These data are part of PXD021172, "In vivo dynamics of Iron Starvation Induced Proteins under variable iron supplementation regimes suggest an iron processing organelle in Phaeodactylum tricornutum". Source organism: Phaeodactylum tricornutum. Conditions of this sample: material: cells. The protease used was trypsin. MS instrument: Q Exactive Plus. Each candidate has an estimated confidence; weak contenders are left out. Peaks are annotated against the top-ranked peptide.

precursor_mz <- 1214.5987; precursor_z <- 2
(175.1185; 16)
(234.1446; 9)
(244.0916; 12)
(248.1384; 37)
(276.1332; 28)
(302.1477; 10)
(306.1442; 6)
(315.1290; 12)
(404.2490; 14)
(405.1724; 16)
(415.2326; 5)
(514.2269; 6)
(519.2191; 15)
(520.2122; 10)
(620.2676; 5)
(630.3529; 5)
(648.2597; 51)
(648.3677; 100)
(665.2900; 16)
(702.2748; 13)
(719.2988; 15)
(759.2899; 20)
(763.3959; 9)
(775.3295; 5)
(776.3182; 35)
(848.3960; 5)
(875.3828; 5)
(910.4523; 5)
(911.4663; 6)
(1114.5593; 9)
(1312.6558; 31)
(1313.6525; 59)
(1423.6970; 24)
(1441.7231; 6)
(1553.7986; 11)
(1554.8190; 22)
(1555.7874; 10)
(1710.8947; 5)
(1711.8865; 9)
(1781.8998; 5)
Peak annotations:
648.3677	y6
648.2597	b5
248.1384	a2
776.3182	b7
1312.6558	y12
276.1332	b2
1423.6970	y13-NH3
759.2899	b7-NH3
665.2900	int PTGFFD
405.1724	b3
719.2988	b6
519.2191	b4
404.2490	y4
702.2748	b6-NH3
315.1290	int NEA
244.0916	int EN
1553.7986	y14
302.1477	int PFG
234.1446	y2
1114.5593	y10
763.3959	y7
306.1442	int TGF
875.3828	b8
620.2676	a5
910.4523	y8
630.3529	y6-H2O
415.2326	int PFGL
Best match: [Carbamidomethyl]-AFENEAGVIQPTGFFDPFGLSK (75%); alternatively something unlisted (25%)
Precursor neutral mass: 2427.183 Da